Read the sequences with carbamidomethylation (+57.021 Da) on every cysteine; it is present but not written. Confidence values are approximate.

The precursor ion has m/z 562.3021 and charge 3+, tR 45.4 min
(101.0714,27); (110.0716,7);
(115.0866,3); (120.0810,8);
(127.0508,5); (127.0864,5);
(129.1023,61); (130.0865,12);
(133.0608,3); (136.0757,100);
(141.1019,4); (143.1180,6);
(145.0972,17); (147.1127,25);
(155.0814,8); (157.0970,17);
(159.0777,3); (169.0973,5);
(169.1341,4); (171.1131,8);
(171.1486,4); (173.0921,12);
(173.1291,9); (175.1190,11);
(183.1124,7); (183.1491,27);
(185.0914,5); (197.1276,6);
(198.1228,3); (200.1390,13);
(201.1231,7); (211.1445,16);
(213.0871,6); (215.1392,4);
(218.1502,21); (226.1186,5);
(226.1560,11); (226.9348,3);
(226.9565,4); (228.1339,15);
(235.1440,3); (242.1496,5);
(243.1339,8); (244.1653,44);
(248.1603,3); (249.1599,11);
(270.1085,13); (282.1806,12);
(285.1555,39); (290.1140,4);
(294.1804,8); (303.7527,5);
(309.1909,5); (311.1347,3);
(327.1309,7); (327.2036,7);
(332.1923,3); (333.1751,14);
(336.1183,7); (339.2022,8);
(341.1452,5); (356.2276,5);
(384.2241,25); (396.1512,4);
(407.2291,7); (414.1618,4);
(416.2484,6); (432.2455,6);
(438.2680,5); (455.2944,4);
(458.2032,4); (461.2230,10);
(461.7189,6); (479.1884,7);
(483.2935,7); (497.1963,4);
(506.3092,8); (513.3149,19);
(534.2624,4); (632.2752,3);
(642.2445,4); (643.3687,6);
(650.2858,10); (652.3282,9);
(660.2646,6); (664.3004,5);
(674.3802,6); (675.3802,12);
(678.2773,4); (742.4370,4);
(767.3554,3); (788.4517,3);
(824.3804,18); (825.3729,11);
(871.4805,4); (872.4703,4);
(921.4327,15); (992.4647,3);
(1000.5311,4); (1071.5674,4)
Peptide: GVQVVPIAPGDGSTYPK (firm)
Mods: none
Formula: C76H121N19O24
Theoretical neutral mass: 1683.8832 Da
Mass error: +0.8 ppm
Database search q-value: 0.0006
Source protein: Peptidyl-prolyl cis-trans isomerase Fkbp12 (Fkbp12, P48375)
Protein positions: 2-18
Residues whose order the peaks leave open: G1-V2, P6-I7, G12-T14
Ion assignments: 147.1127: y1+, 244.1653: y2+, 407.2291: y3+, 652.3282: y6+, 767.3554: y7+, 824.3804: y8+, 921.4327: y9+, 461.2230: y9++, 992.4647: y10+, 157.0970: b2+, 285.1555: b3+, 384.2241: b4+, 483.2935: b5+, 130.0865: y1-NH3+, 226.1560: y2-H2O+, 129.1023: a2+, 356.2276: a4+, 455.2944: a5+, 226.1186: internal APG, 270.1085: internal PGD, 282.1806: internal PIA, 327.1309: internal PGDG, 327.2036: internal VQV, 339.2022: internal IAPG, 341.1452: internal APGD, 414.1618: internal PGDGS, 101.0714: immonium Q, 136.0757: immonium Y

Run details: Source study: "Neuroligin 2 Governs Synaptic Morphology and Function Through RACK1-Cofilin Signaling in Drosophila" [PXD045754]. Source organism: Drosophila melanogaster. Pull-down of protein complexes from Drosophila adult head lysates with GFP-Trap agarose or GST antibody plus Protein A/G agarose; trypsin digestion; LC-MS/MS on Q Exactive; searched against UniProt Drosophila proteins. Experimental condition: extract: affinity pull-down. Proteolytic enzyme: trypsin. Instrument: Q Exactive; fragmentation: HCD.